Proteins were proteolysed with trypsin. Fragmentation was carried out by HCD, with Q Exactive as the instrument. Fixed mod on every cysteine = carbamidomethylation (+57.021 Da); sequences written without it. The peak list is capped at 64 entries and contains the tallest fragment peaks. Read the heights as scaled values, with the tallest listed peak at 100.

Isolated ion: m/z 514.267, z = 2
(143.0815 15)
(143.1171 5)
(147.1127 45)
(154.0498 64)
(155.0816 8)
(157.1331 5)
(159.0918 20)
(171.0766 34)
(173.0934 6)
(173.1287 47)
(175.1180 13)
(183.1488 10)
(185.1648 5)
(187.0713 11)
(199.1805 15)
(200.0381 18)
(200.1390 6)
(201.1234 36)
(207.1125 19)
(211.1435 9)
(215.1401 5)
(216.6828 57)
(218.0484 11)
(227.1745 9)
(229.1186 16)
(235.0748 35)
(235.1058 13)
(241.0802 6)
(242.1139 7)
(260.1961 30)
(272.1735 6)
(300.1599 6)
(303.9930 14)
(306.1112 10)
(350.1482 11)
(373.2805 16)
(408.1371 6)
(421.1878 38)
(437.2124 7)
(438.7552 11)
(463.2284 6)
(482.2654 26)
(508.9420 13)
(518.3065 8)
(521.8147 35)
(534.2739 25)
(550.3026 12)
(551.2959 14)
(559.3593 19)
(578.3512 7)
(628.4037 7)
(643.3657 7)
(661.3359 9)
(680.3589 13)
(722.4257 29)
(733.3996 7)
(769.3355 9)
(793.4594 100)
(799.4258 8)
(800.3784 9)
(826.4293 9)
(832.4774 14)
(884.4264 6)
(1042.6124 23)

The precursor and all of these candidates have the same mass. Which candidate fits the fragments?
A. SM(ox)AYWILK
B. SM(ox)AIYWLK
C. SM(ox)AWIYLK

Answer: A
The matched b and y ions number 8 for A, 6 for B and 6 for C.

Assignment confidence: 99%
Peak annotations: 147.1127 = y_1, 260.1961 = y_2, 373.2805 = y_3, 559.3593 = y_4, 722.4257 = y_5, 793.4594 = y_6, 235.0748 = b_2, 306.1112 = b_3, 171.0766 = b_2-CH4SO, 242.1139 = b_3-CH4SO, 482.2654 = prec-CH4SO^2, 421.1878 = int AYW, 534.2739 = int AYWI, 159.0918 = imm(W)